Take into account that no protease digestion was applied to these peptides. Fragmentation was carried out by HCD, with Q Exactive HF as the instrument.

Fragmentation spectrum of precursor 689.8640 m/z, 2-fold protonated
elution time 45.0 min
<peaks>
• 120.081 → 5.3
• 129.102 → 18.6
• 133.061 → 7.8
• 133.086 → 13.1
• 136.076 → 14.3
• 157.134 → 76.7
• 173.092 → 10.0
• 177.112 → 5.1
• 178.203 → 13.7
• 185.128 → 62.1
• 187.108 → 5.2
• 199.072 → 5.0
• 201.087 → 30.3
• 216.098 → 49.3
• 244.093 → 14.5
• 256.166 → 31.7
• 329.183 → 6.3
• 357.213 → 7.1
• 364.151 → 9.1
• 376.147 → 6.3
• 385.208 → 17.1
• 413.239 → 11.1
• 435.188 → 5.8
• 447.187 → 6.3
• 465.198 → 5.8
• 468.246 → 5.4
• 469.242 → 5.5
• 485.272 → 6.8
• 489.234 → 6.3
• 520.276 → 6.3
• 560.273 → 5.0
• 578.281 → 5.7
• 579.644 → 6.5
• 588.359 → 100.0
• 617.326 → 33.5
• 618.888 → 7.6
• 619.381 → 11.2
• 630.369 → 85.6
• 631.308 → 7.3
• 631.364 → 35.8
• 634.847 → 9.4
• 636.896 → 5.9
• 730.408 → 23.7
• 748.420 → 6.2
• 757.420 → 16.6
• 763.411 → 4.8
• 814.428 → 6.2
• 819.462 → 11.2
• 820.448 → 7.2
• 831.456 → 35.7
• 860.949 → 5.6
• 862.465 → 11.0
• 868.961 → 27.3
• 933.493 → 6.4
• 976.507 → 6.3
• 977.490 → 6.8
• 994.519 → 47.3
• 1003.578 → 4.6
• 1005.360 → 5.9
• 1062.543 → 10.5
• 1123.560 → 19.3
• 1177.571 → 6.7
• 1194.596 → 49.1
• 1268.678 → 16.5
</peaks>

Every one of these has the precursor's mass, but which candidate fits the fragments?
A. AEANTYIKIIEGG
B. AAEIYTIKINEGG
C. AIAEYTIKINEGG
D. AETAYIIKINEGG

C.

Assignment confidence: 0.99
Explained peaks: 133.061 y(2)+, 136.076 immonium Y, 157.134 a(2)+, 173.092 int. AE-CO, 185.128 b(2)+, 201.087 int. AE, 244.093 y(3)-H2O+, 256.166 b(3)+, 357.213 a(4)+, 364.151 int. AEY, 376.147 y(4)+, 385.208 b(4)+, 465.198 int. AEYT, 485.272 int. KINE, 489.234 y(5)+, 617.326 y(6)+, 631.308 b(6)-H2O+, 730.408 y(7)+, 814.428 y(8)-NH3+, 831.456 y(8)+, 976.507 y(9)-H2O+, 977.490 y(9)-NH3+, 994.519 y(9)+, 1003.578 b(9)+, 1123.560 y(10)+, 1177.571 y(11)-NH3+, 1194.596 y(11)+